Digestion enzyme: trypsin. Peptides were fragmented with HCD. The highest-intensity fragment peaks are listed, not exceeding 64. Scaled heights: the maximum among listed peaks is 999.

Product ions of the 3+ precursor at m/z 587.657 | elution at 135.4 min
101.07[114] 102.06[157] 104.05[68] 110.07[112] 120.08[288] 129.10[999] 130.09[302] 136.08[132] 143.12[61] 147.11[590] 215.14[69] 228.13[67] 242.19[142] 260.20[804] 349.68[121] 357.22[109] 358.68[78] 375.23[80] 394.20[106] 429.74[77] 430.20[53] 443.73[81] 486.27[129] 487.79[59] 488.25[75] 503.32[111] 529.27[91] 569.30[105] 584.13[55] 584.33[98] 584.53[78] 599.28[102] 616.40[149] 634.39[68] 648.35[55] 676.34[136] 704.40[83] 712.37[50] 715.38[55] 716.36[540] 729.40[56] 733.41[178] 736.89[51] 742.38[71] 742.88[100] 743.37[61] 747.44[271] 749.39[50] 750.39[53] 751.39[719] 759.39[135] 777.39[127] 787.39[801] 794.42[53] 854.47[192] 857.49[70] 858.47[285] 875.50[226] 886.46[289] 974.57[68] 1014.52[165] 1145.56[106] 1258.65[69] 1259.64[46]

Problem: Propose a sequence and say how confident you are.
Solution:
1) RTVETEAVQMLKDIK [99%]

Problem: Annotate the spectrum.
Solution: 129.10 y1-H2O; 260.20 y2; 787.39 b7; 751.39 b13^2; 147.11 y1; 716.36 b6; 130.09 y1-NH3; 886.46 b8; 858.47 y7-NH3; 747.44 y6; 875.50 y7; 1014.52 b9; 102.06 E immonium; 616.40 y5; 242.19 y2-H2O; 486.27 b4; 349.68 b6-H2O^2; 101.07 Q immonium; 503.32 y4; 357.22 y3-H2O; 394.20 b7^2; 1145.56 b10; 569.30 b5-H2O; 742.88 b13-NH3^2; 443.73 b8^2; 358.68 b6^2; 429.74 y7-NH3^2; 742.38 b13-H2O^2; 857.49 y7-H2O; 1258.65 b11; 104.05 M immonium; 974.57 y8; 228.13 int(VQ); 487.79 y8^2; 794.42 y14-NH3^2

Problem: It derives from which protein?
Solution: Serine/threonine-protein phosphatase 2A 56 kDa regulatory subunit delta isoform (PPP2R5D, Q14738), residues 549 to 563.

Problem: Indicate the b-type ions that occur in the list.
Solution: b4, b6, b7, b8, b9, b10, b11 and b13.